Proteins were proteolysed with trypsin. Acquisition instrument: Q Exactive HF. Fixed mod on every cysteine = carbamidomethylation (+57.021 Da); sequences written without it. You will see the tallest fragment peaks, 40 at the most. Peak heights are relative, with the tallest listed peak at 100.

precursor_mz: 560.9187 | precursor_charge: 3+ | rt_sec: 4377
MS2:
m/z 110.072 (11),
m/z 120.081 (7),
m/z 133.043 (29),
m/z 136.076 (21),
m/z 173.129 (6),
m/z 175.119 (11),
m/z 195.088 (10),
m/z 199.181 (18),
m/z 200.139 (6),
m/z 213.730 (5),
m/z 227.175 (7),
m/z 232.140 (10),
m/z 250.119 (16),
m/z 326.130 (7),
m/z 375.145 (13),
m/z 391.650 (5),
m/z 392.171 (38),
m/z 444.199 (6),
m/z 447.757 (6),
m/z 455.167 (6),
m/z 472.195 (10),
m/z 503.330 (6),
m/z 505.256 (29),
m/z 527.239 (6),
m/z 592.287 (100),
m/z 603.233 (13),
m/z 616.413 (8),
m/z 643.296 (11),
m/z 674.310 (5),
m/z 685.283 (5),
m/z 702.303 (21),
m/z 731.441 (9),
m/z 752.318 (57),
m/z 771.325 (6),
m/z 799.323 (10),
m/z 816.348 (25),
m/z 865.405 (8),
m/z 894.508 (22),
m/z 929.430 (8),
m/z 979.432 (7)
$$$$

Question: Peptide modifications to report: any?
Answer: No, there is none to report.

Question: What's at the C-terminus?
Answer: R = arginine.

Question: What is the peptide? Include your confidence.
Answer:
#1 NYGHMVNLCSLCGR | near certain, 99%

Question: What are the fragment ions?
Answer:
immonium H 110.072
immonium C(cam) 133.043
immonium Y 136.076
y1 175.119
int. GH 195.088
y2 232.140
a2 250.119
int. GHM 326.130
y3-NH3 375.145
y3 392.171
a4 444.199
b4-NH3 455.167
b4 472.195
y4 505.256
y5 592.287
b5 603.233
a6 674.310
b6-NH3 685.283
b6 702.303
y6 752.318
b7-NH3 799.323
b7 816.348
y7 865.405
b8 929.430

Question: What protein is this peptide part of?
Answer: Iron-sulfur cluster-binding protein (HCCG_01879, A0ABN0BCP2), residues 352 to 365 (shared; other genes: 1).

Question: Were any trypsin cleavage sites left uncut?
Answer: Missed cleavages: none.